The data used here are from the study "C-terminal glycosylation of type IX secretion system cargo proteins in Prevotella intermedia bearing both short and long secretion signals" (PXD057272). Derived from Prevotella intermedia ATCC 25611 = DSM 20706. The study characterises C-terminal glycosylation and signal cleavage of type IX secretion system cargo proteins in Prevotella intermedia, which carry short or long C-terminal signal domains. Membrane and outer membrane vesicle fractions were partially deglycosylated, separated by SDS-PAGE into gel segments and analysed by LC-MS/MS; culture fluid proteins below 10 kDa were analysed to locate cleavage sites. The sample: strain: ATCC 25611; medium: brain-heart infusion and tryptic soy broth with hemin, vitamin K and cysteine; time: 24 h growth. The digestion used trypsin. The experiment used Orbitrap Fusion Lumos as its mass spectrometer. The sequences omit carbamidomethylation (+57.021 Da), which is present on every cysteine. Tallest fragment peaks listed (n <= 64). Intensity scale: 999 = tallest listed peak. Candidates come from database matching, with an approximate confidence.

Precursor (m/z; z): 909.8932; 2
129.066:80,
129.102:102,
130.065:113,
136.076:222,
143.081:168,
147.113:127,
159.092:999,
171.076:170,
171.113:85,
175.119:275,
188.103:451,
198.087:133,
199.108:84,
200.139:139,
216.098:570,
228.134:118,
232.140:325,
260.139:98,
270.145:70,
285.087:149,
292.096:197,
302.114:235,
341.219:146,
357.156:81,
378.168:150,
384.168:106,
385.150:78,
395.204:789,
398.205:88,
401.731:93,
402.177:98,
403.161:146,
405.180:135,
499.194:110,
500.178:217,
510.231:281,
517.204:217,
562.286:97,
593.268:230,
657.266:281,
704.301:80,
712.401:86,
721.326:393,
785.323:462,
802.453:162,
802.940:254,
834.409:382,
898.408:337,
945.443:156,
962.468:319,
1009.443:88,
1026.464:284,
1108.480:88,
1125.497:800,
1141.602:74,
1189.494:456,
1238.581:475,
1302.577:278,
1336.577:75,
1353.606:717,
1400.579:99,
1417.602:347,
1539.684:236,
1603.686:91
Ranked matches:
1. NTWDIM[Dioxidation]QLQM[Oxidation]DYGR | 90%
PTMs: dioxidation on M6 and oxidation on M10
Mass error: +0.3 ppm
Share of listed intensity explained: 79%
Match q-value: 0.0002
Peaks accounted for:
  136.076 immonium Y
  159.092 immonium W
  175.119 y1
  188.103 a2
  198.087 b2-H2O
  216.098 b2
  232.140 y2
  292.096 M[Dioxidation]Q internal
  302.114 WD internal
  384.168 b3-H2O
  385.150 b3-NH3
  395.204 y3
  402.177 b3
  403.161 TWD internal
  405.180 IM[Dioxidation]Q internal
  499.194 b4-H2O
  500.178 b4-NH3
  510.231 y4
  517.204 b4
  593.268 y5-CH4SO
  657.266 y5
  721.326 y6-CH4SO
  785.323 y6
  834.409 y7-CH4SO
  898.408 y7
  962.468 y8-CH4SO
  1009.443 y8-NH3
  1026.464 y8
  1125.497 y9-CH4SO
  1189.494 y9
  1238.581 y10-CH4SO
  1302.577 y10
  1353.606 y11-CH4SO
  1400.579 y11-NH3
  1417.602 y11
  1539.684 y12-CH4SO
  1603.686 y12